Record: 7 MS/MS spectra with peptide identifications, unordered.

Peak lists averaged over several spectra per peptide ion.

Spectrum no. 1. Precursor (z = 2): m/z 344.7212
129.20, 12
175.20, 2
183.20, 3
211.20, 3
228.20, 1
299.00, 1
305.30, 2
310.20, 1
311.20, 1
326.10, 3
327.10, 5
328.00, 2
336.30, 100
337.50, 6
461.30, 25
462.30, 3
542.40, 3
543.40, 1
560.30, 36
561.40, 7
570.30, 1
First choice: KVGVTGK
Probability correct: 98%
PTMs: none | Explained intensity: 41%
What each peak is:
  129.20 y1-H2O
  211.20 b2-NH3
  228.20 b2
  305.30 y3
  461.30 y5
  462.30 y5 13C
  560.30 y6
  561.40 y6 13C

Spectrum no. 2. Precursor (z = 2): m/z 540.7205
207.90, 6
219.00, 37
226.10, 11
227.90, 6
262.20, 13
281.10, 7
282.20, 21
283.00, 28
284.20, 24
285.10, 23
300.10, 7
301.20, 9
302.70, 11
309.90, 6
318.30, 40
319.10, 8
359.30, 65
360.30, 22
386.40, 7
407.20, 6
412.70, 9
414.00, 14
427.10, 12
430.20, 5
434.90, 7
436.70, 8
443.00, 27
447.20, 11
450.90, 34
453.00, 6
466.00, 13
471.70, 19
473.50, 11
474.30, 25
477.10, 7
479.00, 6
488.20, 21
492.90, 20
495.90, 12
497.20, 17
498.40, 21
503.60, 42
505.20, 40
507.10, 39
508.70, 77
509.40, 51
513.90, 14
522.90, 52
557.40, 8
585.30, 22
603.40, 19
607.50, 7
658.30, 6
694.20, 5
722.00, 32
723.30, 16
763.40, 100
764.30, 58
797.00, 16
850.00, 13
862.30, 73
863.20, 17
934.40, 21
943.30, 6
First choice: M[Oxidation]AVC[Carbamidomethyl]EDPDK
Probability correct: 99%
PTMs: oxidation on M1 and carbamidomethylation on C4 | Explained intensity: 38%
What each peak is:
  219.00 b2
  262.20 y2
  300.10 b3-H2O
  318.30 b3
  359.30 y3
  360.30 y3 13C
  474.30 y4
  585.30 y5-H2O
  603.40 y5
  607.50 b5
  763.40 y6
  764.30 y6 13C
  862.30 y7
  863.20 y7 13C
  934.40 b8

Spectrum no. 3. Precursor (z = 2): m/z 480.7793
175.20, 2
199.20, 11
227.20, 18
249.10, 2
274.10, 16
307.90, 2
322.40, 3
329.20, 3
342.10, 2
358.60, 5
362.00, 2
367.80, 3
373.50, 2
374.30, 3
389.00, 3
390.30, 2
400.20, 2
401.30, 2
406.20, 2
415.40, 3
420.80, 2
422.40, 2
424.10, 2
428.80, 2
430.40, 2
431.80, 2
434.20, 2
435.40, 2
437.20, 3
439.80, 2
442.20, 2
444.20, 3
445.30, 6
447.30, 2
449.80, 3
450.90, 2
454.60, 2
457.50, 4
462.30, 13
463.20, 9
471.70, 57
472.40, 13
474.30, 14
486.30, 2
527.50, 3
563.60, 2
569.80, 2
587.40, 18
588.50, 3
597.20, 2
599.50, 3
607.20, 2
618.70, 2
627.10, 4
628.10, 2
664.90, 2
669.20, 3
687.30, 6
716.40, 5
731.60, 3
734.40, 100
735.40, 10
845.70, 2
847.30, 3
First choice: ILFTPDVR
Probability correct: 99%
PTMs: none | Explained intensity: 60%
What each peak is:
  199.20 a2
  227.20 b2
  274.10 y2
  374.30 b3
  471.70 precursor-H2O^2
  486.30 y4
  587.40 y5
  588.50 y5 13C
  687.30 b6
  716.40 y6-H2O
  734.40 y6
  735.40 y6 13C

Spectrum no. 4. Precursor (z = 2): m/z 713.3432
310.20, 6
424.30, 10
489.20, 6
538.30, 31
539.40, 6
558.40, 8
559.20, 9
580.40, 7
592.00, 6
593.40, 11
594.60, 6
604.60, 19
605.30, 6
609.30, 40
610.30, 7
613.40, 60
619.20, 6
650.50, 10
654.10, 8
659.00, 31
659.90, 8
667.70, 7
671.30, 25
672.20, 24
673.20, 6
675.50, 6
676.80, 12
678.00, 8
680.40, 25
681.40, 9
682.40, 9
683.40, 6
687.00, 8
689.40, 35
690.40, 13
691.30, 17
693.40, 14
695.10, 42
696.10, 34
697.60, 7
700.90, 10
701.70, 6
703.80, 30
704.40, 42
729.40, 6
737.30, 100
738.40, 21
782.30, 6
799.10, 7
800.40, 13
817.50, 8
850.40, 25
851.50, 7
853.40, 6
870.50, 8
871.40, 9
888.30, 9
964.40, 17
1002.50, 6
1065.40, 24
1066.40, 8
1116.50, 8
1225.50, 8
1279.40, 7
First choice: SLC[Carbamidomethyl]TNLGAANNYK
Probability correct: 99%
PTMs: carbamidomethylation on C3 | Explained intensity: 61%
What each peak is:
  310.20 y2
  424.30 y3
  538.30 y4
  539.40 y4 13C
  558.40 b5-H2O
  559.20 b5-NH3
  609.30 y5
  610.30 y5 13C
  613.40 y11^2
  671.30 b6-H2O
  680.40 y6
  681.40 y6 13C
  689.40 b6
  690.40 b6 13C
  704.40 precursor-H2O^2
  729.40 b7-NH3
  737.30 y7
  738.40 y7 13C
  800.40 b8-NH3
  817.50 b8
  850.40 y8
  851.50 y8 13C
  870.50 b9-H2O
  871.40 b9-NH3
  888.30 b9
  964.40 y9
  1002.50 b10
  1065.40 y10
  1066.40 y10 13C
  1116.50 b11
  1225.50 y11
  1279.40 b12

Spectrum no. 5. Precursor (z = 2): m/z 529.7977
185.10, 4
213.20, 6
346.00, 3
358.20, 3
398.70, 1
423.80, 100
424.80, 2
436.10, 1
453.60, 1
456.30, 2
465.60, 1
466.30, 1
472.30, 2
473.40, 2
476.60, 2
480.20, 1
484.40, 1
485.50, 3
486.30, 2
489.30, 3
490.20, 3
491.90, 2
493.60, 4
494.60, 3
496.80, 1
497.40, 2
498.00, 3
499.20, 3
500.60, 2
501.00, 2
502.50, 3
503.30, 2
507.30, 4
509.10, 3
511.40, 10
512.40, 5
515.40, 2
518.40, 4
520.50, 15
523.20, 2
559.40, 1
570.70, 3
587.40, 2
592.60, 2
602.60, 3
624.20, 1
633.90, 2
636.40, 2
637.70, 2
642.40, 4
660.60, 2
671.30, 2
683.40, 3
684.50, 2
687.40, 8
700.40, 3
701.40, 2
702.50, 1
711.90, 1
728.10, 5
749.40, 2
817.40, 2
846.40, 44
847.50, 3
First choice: IVPLYDPNK
Probability correct: 98%
PTMs: none | Explained intensity: 56%
What each peak is:
  185.10 a2
  213.20 b2
  358.20 y3
  423.80 y7^2
  520.50 precursor-H2O^2
  683.40 b6-H2O
  684.50 b6-H2O 13C
  846.40 y7
  847.50 y7 13C

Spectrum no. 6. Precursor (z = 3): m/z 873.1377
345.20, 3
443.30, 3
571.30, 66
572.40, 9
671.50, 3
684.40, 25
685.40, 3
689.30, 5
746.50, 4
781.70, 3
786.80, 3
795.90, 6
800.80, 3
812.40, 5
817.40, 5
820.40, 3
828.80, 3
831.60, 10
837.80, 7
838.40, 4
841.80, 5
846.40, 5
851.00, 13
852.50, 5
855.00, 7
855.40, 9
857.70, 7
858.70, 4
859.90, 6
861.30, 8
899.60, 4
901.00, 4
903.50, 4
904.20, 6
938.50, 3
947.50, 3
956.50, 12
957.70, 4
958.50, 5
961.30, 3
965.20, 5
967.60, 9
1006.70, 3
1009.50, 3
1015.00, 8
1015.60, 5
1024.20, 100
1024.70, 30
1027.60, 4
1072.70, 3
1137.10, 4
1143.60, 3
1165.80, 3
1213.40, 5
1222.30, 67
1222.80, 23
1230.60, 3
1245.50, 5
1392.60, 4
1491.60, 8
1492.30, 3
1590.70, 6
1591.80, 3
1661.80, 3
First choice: SLLEFVQSGGNLFVVAGSQLPEGIR
Probability correct: 99%
PTMs: none | Explained intensity: 70%
What each peak is:
  345.20 y3
  443.30 b4
  571.30 y5
  572.40 y5 13C
  684.40 y6
  685.40 y6 13C
  689.30 b6
  746.50 b14^2
  795.90 b15^2
  812.40 y7
  817.40 b7
  828.80 y16^2
  831.60 b16^2
  851.00 b17-H2O^2
  859.90 b17^2
  899.60 y8
  901.00 y18^2
  903.50 b18^2
  938.50 y9-H2O
  956.50 y9
  961.30 b9
  965.20 y19^2
  967.60 b19^2
  1009.50 y10-H2O
  1024.20 b20^2
  1027.60 y10
  1072.70 b21^2
  1137.10 b22^2
  1222.30 b24^2
  1245.50 b12
  1392.60 b13
  1491.60 b14
  1590.70 b15
  1591.80 b15 13C
  1661.80 b16

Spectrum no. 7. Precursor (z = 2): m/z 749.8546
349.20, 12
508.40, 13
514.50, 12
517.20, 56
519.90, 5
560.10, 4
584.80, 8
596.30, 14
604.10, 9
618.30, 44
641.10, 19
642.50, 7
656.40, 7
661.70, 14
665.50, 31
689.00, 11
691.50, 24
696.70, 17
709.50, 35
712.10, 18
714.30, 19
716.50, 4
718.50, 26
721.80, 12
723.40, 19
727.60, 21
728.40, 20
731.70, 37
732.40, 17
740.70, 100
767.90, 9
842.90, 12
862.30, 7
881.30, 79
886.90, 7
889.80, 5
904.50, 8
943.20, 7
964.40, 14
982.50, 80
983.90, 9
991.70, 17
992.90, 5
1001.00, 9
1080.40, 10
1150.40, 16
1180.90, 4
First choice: Q[Gln->pyro-Glu]LPDASSQATPADSK
Probability correct: 90%
PTMs: cyclisation to pyroglutamate on Q1 | Explained intensity: 47%
What each peak is:
  349.20 y3
  508.40 b5
  517.20 y5
  618.30 y6
  740.70 precursor-H2O^2
  881.30 b9
  904.50 y9
  964.40 b10-H2O
  982.50 b10
  991.70 y10
  1150.40 b12

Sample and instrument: The sample material stems from Schizosaccharomyces pombe. Frag. method: CID. MS2 resolution: low (0.5 m/z tolerance).